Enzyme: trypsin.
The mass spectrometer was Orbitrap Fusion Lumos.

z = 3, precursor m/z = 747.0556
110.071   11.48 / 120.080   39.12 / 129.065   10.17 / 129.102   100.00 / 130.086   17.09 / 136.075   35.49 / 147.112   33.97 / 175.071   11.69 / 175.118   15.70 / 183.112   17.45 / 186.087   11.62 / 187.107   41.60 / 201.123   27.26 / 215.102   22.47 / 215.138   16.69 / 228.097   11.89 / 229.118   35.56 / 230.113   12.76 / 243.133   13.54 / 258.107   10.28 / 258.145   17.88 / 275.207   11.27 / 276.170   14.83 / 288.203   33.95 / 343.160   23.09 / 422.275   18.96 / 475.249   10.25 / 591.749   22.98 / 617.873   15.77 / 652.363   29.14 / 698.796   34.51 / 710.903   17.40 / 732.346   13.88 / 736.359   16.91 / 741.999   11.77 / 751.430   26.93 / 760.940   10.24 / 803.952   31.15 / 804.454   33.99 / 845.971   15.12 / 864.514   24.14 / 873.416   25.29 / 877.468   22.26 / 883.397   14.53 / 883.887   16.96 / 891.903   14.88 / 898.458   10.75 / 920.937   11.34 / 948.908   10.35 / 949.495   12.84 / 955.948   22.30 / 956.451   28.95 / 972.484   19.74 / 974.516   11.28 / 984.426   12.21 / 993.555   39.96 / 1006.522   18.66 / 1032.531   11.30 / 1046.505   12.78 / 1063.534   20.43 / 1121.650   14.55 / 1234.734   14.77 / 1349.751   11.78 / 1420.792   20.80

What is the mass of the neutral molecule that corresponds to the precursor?
A neutral mass of 2238.145 Da follows from (m/z − 1.00728) × 3.

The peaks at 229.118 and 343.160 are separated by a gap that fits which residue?
That is a gap of 114.042, so it matches asparagine (N) (residue mass 114.043).

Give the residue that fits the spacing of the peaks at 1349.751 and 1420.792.
Spacing 71.041 -> alanine (A), residue mass 71.037.

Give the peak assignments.
120.080 [immonium F] | 129.102 [y1-18] | 130.086 [y1-17] | 147.112 [y1] | 201.123 [a2] | 229.118 [b2] | 275.207 [y2] | 343.160 [b3] | 422.275 [y3] | 617.873 [y10^2+] | 652.363 [y5] | 710.903 [y12^2+] | 751.430 [y6] | 864.514 [y7] | 993.555 [y8] | 1063.534 [y18^2+] | 1121.650 [y9] | 1234.734 [y10] | 1349.751 [y11] | 1420.792 [y12]

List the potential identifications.
- LDNEM(ox)TVADLKELVTEFKK [0.99]

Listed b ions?
b2 and b3.

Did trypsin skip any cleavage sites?
It contains 2, located after K11 and K18.